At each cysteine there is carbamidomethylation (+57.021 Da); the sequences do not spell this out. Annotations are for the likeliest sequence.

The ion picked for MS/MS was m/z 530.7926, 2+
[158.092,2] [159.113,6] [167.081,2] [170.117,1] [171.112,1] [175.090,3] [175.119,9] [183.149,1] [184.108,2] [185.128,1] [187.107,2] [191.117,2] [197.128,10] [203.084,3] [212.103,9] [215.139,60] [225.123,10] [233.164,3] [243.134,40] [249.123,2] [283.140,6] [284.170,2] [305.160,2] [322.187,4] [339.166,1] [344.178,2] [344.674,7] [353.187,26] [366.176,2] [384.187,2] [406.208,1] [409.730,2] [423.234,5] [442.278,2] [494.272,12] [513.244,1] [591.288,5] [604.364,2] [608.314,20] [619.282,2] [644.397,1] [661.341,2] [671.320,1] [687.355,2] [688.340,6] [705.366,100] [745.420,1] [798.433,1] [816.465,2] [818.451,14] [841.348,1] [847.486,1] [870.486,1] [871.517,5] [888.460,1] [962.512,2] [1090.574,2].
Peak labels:
y1	175.119
y2	322.187
y3	423.234
y4	494.272
y5	608.314
y6	705.366
y6(2+)	353.187
y7	818.451
y7(2+)	409.730
b2	243.134
y1-NH3	158.092
y2-NH3	305.160
y3-NH3	406.208
y5-NH3	591.288
y6-H2O	687.355
y6-NH3	688.340
y6-H2O(2+)	344.178
y6-NH3(2+)	344.674
b2-H2O	225.123
a2	215.139
internal PN-CO	184.108
internal PN	212.103
internal TF	249.123
internal PNA	283.140
internal PNAT	384.187
Top hit: ELLPNATFR (confident, 99%)
Elemental formula: C48H77N13O14; Precursor error: -0.6 ppm; Matched intensity: 84%; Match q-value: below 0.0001; Protein: Translation initiation factor IF-1 (infA, Q5LLF0); Taxon: Ruegeria pomeroyi; Measured neutral mass: 1059.571 Da; Stretches of unproven order: E1-L2

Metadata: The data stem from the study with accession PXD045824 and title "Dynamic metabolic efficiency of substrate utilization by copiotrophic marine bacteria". Species listed for the study: Alteromonas macleodii and Ruegeria pomeroyi DSS-3. Sample details: strain: DSS-3; material: cells; medium: acetate. enzyme=trypsin. Spectra from Orbitrap Fusion.